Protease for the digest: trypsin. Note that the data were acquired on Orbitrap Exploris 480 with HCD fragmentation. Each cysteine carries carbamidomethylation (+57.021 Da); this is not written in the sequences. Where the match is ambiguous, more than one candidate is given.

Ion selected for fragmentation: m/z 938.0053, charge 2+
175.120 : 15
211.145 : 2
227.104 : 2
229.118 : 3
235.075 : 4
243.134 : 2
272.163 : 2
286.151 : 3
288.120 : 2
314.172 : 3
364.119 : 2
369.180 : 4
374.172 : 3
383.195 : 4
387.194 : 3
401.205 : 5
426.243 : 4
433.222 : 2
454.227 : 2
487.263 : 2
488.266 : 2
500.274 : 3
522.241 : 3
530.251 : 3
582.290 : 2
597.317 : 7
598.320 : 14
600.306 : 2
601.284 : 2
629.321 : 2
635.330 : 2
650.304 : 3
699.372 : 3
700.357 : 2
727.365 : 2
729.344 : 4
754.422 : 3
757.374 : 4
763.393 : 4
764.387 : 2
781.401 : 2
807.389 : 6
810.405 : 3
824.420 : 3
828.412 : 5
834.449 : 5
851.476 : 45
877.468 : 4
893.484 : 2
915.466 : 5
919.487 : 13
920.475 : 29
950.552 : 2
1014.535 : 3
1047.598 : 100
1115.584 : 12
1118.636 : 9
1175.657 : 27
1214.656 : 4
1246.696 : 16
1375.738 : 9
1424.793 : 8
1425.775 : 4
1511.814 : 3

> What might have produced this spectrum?
VESALEAGAPVPPPAAAATR [high]

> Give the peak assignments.
y1 +R at 175.12 | y8 at 754.42 | y9 +P at 851.48 | y10 +V at 950.55 | y11 +P at 1047.60 | y12 +A at 1118.64 | y13 +G at 1175.66 | y14 +A at 1246.70 | y15 +E at 1375.74 | b2 +VE at 229.12 | b5 +SAL at 500.27 | b6 +E at 629.32 | b7 +A at 700.36 | b8 +G at 757.37 | b9 +A at 828.41 | y9-NH3 at 834.45 | b4-H2O at 369.18 | b9-H2O at 810.41 | internal LE at 243.13 | internal SAL at 272.16 | internal ESA at 288.12 | internal ALE at 314.17 | internal ESAL at 401.21
Probably co-isolated: M[Oxidation]SESPLVTVEQGQLQGR [z=2] - b2 at 235.08 | b3 at 364.12 | y8 at 915.47 | y9 at 1014.54 | y10 at 1115.58 | y11 at 1214.66 | y13 at 1424.79 | y14 at 1511.81